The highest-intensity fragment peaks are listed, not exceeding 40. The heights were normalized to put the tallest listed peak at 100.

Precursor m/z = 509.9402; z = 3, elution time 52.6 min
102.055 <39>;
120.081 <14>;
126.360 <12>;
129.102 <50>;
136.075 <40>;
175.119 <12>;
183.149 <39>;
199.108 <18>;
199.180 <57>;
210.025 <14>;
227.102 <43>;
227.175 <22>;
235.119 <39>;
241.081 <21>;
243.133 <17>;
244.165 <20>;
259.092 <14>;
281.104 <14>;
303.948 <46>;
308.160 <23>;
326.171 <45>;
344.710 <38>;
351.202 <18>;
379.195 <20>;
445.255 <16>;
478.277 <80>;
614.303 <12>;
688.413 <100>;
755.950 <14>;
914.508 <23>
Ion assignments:
102.055,Imm-E
129.102,y1-H2O
199.180,a2
227.175,b2
244.165,y2
344.710,y6^2
445.255,int PLPH
478.277,y4
614.303,b5
688.413,y6
914.508,y8
Match: LLEEEPEPLPHPK
How sure: highly likely
Modifications: none
Formula: C70H110N16O22
Matched intensity: 50%
Bonds covered: 5 of 12
Protein: Centrosomal protein of 131 kDa (Cep131, Q62036)
Species: Mus musculus
Order not shown by the fragments: P6-E7, P8-L9, P10-H11, P12-K13

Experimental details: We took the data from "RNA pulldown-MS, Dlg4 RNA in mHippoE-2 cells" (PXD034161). The sample was obtained from Mus musculus. The proteins underwent trypsin digestion. Recorded on Q Exactive HF.